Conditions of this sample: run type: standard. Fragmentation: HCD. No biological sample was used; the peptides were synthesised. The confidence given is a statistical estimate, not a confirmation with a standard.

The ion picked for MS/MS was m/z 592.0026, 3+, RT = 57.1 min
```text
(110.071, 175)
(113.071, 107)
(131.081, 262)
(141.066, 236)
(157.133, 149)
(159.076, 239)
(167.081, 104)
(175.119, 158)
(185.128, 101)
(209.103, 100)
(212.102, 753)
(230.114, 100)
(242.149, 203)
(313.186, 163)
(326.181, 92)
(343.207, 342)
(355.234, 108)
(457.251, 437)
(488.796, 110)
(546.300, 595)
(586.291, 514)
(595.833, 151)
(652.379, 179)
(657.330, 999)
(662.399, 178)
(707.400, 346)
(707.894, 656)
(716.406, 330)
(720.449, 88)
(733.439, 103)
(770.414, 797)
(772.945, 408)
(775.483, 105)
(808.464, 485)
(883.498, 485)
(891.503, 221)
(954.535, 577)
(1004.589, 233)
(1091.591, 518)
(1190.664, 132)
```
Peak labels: 175.119 y1; 343.207 y3; 457.251 y4; 586.291 y5; 657.330 y6; 770.414 y7; 883.498 y8; 954.535 y9; 1091.591 y10; 546.300 y10++; 1190.664 y11; 595.833 y11++; 652.379 y12++; 772.945 y14++; 808.464 y15++; 159.076 b2; 230.114 b3; 891.503 b9; 1004.589 b10; 716.406 b14++; 326.181 y3-NH3; 141.066 b2-H2O; 212.102 b3-H2O; 707.400 b14-H2O++; 707.894 b14-NH3++; 131.081 a2; 157.133 internal AL-CO; 185.128 internal AL; 209.103 internal HA; 242.149 internal LQ; 313.186 internal ALQ; 355.234 internal LQL; 110.071 imm H
Top hit: GTALQLVHALLAENPAR [99%]
Calculated mass: 1772.9897 Da
Precursor mass error: -2.1 ppm
Bond coverage: 13 of 16
Precursor neutral mass: 1772.986 Da
Residues the ladder does not order: G1-T2, L4-Q5, P15-A16